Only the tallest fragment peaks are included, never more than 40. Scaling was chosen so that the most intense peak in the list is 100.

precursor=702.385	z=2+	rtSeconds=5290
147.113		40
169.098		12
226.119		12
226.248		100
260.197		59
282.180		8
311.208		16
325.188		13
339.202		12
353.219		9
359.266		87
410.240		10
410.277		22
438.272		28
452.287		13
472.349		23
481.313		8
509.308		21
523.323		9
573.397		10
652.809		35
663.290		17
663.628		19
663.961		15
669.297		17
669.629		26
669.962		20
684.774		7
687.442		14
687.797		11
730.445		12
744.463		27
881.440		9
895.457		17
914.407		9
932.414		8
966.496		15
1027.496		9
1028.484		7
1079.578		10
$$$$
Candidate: VGPALAC[+47.9847]GNTIVLK, 90%
Modifications: trioxidation on C7; Intensity explained: 58%; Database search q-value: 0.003; Observed mass: 1402.755 Da; Order not fixed by the main ion series: V1-A4
Fragment ions:
- 147.113: y1
- 169.098: internal PA
- 226.119: internal GPA
- 260.197: y2
- 282.180: internal PAL
- 325.188: b4
- 339.202: internal GPAL
- 353.219: internal PALA
- 359.266: y3
- 410.277: a5
- 438.272: b5
- 472.349: y4
- 481.313: a6
- 509.308: b6
- 573.397: y5
- 687.442: y6
- 744.463: y7
- 895.457: y8
- 914.407: b10-H2O
- 932.414: b10
- 966.496: y9
- 1027.496: b11-H2O
- 1079.578: y10

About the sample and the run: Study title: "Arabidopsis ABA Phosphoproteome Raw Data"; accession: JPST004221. The sample was sourced from Arabidopsis thaliana. Phosphopeptides enriched by HAMMOC (hydroxy acid-modified metal oxide chromatography); label-free quantification by data-dependent acquisition on a Q Exactive. The digest was prepared with trypsin. These are HCD spectra acquired on Q Exactive.